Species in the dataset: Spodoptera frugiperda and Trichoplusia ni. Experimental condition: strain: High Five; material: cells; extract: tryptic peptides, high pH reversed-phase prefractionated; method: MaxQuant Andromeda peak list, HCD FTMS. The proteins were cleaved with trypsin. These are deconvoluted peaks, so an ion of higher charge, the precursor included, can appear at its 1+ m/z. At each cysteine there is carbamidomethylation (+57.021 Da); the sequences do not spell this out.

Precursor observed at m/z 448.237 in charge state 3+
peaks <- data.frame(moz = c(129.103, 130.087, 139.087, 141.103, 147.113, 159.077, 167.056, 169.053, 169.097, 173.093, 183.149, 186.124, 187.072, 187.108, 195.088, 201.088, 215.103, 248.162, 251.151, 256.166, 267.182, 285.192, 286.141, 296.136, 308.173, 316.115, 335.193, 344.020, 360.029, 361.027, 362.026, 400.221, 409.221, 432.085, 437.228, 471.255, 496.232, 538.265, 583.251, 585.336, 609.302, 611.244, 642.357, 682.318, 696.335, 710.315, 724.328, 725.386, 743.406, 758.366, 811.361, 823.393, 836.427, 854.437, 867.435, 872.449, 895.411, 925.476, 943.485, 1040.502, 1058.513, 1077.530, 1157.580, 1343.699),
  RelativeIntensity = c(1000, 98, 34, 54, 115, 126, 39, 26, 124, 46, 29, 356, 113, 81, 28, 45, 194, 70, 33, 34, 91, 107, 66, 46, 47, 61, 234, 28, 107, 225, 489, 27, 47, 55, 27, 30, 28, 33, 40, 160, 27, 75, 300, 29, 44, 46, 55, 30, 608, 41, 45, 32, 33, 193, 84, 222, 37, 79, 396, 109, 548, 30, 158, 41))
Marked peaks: 129.103 [y1-H2O], 743.406 [y7], 1058.513 [y10], 943.485 [y9], 186.124 [b2], 642.357 [y6], 335.193 [y3], 872.449 [y8], 215.103 [VD internal], 854.437 [y8-H2O], 585.336 [y5], 1157.580 [y11], 159.077 [TG internal], 169.097 [b2-NH3], 147.113 [y1], 187.072 [DA internal], 1040.502 [y10-H2O], 285.192 [b3], 130.087 [y1-NH3], 267.182 [b3-H2O], 187.108 [VD-CO internal], 925.476 [y9-H2O], 248.162 [y2], 286.141 [VDA internal], 316.115 [DAE internal], 409.221 [TGHI internal], 308.173 [GHI internal], 296.136 [TGH internal], 173.093 [AE-CO internal], 201.088 [AE internal], 758.366 [b8], 251.151 [HI internal], 471.255 [b5], 1077.530 [b11-H2O], 195.088 [GH internal], 400.221 [b4]
Peptide: GKVDAETGHISTK, 0.99
Modified residues: none; Formula: C56H95N17O21; Calculated monoisotopic mass: 1341.6888 Da; Matched intensity: 77%; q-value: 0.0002; Order not fixed by the main ion series: G1-K2, H9-I10